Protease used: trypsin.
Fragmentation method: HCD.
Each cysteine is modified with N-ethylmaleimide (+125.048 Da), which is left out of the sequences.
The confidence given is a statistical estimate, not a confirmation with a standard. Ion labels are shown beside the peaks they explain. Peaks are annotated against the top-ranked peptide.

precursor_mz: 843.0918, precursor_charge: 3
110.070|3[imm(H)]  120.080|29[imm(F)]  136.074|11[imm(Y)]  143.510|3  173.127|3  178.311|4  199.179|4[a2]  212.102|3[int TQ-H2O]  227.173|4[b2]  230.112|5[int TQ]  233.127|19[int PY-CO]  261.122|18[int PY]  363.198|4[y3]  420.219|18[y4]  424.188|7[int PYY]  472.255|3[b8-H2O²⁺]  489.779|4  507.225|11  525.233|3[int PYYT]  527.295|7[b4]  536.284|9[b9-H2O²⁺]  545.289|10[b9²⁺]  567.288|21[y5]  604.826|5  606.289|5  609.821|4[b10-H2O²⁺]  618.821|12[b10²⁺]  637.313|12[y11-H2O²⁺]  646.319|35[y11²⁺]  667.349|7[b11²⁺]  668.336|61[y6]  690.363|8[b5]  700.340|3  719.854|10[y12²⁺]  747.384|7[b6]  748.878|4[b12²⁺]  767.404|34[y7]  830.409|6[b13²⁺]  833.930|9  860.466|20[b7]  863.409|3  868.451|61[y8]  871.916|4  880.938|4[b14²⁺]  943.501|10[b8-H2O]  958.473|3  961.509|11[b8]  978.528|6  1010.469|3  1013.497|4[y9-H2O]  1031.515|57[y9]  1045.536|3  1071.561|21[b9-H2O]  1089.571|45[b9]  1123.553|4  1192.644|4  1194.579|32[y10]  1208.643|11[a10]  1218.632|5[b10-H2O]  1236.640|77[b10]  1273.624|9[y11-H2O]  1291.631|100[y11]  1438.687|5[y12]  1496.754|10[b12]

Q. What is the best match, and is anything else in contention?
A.
* LLYHYGLTQFPYYTVTFGTSR 99%